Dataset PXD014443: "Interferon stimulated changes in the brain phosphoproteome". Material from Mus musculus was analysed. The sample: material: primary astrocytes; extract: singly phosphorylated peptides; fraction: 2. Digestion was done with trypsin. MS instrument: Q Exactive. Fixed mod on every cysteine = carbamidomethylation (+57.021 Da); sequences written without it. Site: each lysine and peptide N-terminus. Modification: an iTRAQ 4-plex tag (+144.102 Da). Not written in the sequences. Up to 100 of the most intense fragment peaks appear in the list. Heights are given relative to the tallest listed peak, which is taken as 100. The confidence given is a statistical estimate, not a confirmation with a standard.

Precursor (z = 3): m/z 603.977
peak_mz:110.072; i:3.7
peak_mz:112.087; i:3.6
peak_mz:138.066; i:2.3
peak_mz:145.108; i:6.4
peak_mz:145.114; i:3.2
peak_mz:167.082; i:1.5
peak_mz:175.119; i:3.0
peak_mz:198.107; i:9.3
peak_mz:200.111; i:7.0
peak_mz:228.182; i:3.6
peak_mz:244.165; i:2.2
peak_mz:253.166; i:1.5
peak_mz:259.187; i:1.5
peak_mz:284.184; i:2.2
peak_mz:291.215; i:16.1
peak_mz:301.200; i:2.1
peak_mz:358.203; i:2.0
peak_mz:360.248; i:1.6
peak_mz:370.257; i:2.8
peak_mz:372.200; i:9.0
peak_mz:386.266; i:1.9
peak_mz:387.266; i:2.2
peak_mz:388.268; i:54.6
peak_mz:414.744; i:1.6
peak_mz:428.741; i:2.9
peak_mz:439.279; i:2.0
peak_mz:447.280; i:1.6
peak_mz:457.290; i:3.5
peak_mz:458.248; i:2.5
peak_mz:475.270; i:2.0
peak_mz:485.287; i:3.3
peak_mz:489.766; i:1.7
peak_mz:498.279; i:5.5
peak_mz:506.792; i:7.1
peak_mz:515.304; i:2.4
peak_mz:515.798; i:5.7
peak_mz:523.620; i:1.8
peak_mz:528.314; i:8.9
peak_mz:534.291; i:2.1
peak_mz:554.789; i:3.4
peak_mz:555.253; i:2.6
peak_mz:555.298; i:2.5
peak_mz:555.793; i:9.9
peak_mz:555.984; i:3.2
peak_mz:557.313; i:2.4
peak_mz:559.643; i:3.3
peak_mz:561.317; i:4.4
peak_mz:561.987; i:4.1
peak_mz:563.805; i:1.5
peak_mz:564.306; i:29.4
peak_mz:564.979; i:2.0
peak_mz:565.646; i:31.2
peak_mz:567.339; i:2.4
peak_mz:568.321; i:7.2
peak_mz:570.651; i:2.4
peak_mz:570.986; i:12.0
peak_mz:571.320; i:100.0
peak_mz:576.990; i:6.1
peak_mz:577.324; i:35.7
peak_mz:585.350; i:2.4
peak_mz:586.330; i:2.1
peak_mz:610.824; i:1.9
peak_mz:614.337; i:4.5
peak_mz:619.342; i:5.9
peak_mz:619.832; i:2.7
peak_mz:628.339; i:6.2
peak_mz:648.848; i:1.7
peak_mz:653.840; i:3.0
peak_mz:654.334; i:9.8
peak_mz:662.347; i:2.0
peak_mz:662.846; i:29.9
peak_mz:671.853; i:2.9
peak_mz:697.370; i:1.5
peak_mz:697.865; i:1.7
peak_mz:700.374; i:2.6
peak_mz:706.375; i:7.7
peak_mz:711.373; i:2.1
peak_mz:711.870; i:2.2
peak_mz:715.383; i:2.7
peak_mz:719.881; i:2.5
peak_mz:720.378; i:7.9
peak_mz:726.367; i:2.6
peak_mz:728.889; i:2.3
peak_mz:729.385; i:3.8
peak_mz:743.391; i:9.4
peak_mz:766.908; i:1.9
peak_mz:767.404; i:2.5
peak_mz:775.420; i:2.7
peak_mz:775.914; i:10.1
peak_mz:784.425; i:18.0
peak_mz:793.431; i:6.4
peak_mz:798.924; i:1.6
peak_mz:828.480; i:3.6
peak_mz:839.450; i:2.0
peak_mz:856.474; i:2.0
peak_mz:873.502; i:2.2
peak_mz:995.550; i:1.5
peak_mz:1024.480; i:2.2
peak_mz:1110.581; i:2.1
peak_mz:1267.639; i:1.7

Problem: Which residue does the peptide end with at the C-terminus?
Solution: K (lysine).

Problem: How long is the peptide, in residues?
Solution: 13 amino acid residues.

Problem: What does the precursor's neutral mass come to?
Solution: Computed: 1808.909 Da. Method: (m/z − 1.00728) × 3.

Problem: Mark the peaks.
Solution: 112.087 [imm R-NH3], 145.108 [intact tag], 291.215 [y1], 360.248 [a2], 370.257 [y2-H2O], 372.200 [b6++], 388.268 [y2], 428.741 [b7++], 447.280 [a3], 457.290 [y3-H3PO4], 458.248 [b3-NH3], 475.270 [b3], 485.287 [y7-H3PO4++], 498.279 [b8-NH3++], 506.792 [b8++], 555.298 [b4-NH3], 555.793 [b9-NH3++], 564.306 [b9++], 571.320 [precursor-H3PO4+++], 585.350 [y4-H3PO4], 619.342 [y10-H3PO4++], 628.339 [b10++], 662.846 [b11-H3PO4++], 700.374 [y5-H3PO4], 706.375 [y12-H3PO4++], 711.373 [b12-H3PO4++], 711.870 [b12-H3PO4++ 13C], 726.367 [b6-NH3], 743.391 [b6], 828.480 [a7], 839.450 [b7-NH3], 856.474 [b7], 995.550 [b8-NH3], 1110.581 [b9-NH3]

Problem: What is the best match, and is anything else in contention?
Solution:
1. RSSPGNLRDQS[Phospho]PK: 99%

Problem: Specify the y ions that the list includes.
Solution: y1 and y2.